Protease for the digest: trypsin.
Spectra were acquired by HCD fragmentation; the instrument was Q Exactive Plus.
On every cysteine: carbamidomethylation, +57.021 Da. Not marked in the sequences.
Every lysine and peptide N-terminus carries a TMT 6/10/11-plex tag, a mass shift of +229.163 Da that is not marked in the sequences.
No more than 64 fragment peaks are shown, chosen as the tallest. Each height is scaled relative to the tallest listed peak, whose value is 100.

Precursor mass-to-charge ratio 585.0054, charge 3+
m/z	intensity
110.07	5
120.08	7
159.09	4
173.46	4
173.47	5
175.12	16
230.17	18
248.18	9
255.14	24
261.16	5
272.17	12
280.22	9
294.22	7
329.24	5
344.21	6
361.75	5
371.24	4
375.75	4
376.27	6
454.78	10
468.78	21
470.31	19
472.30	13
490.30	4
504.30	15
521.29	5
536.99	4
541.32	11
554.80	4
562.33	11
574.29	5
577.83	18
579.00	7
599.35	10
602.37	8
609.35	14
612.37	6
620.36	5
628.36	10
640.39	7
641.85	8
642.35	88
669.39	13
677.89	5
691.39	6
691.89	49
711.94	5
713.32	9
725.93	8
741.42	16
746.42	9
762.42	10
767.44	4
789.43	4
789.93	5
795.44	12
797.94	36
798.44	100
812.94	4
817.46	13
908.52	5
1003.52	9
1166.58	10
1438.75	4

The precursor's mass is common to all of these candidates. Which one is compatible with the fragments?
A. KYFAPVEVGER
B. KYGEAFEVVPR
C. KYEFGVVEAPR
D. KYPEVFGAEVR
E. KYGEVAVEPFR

B, namely KYGEAFEVVPR. Count the b and y ions that match: 5 for A, 17 for B, 7 for C, 6 for D and 7 for E.

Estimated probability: 99%
Fragment assignments:
ion	m/z
imm F	120.08
y1	175.12
intact tag	230.17
y2-NH3	255.14
y2	272.17
b1^2+	294.22
y3	371.24
b2^2+	375.75
b4^2+	468.78
y4	470.31
b5^2+	504.30
b6^2+	577.83
prec-H2O^3+	579.00
y5	599.35
b7^2+	642.35
b8^2+	691.89
b9^2+	741.42
y6	746.42
y7	817.46
y9	1003.52
y10	1166.58